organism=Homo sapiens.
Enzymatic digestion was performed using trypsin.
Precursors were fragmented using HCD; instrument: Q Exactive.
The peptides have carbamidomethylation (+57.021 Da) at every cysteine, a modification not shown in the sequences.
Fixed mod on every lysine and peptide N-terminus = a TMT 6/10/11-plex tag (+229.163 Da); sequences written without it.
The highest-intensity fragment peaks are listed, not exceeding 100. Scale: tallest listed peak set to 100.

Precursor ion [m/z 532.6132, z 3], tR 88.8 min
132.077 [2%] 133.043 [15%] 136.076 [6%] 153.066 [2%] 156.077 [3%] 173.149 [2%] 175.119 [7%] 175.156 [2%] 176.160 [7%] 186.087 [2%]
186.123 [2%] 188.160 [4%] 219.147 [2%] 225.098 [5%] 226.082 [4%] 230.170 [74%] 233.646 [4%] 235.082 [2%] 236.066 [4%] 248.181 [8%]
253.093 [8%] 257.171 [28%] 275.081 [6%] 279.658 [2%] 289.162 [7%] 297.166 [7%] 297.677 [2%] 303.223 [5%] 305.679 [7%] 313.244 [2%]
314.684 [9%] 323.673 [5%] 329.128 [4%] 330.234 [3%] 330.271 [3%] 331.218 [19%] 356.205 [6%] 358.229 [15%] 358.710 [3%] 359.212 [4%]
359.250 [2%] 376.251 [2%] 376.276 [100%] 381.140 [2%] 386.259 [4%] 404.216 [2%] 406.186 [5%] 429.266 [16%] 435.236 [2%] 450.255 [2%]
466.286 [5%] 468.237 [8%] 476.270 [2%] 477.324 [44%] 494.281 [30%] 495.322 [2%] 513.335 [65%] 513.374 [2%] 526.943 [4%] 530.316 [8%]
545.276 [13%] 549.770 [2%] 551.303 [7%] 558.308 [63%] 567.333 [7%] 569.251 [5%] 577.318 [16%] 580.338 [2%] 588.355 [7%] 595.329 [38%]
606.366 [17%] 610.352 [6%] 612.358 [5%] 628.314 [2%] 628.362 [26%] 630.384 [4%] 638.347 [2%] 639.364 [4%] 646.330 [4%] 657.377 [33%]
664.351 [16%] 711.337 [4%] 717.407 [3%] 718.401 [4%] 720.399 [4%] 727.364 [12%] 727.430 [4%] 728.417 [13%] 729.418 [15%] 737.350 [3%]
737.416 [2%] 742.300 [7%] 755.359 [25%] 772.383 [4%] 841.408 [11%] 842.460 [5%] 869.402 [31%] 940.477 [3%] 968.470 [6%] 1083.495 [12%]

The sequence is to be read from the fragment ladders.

The precursor is at m/z 532.6132, its charge is 3+, and its neutral mass is 1594.818 Da.

The y-ion series, read from the C-terminus, with a start of 19.018 (water plus a proton):
y1 376.276: +357.258 = K(+229.16)
y2 513.335: +137.059 = H
y3 628.362: +115.027 = D
y4 727.430: +99.068 = V
Intact peptide (MH+) less the final y ion: 868.40 = an unresolved gap

Starting from a proton (1.007), the b series reads from the N-terminus:
b1 331.218: +330.211 = T with the terminal +229.16
b2 494.281: +163.063 = Y
b3 595.329: +101.048 = T
b4 755.359: +160.030 = C(+57.02)
b5 869.402: +114.043 = N
b6 968.470: +99.068 = V
b7 1083.495: +115.025 = D
From the final b ion to the full peptide (MH+, water subtracted): 494.32 = maybe H + K(+229.16); order not shown

matched_peptide = TYTCNVDHK; calculated_mass = 1594.818 Da.

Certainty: 0.99
Fragment annotation:
| m/z | ion |
|---|---|
| 133.043 | imm(C(cam)) |
| 136.076 | imm(Y) |
| 225.098 | internal DH-CO |
| 230.170 | whole tag |
| 253.093 | internal DH |
| 257.171 | y2^2 |
| 275.081 | internal CN |
| 303.223 | a1 |
| 305.679 | y3-H2O^2 |
| 314.684 | y3^2 |
| 331.218 | b1 |
| 359.250 | y1-NH3 |
| 376.276 | y1 |
| 466.286 | a2 |
| 476.270 | b2-H2O |
| 494.281 | b2 |
| 495.322 | y2-H2O |
| 513.335 | y2 |
| 526.943 | p-NH3^3 |
| 567.333 | a3 |
| 577.318 | b3-H2O |
| 595.329 | b3 |
| 610.352 | y3-H2O |
| 628.362 | y3 |
| 727.364 | a4 |
| 727.430 | y4 |
| 737.350 | b4-H2O |
| 755.359 | b4 |
| 841.408 | a5 |
| 869.402 | b5 |
| 940.477 | a6 |
| 968.470 | b6 |
| 1083.495 | b7 |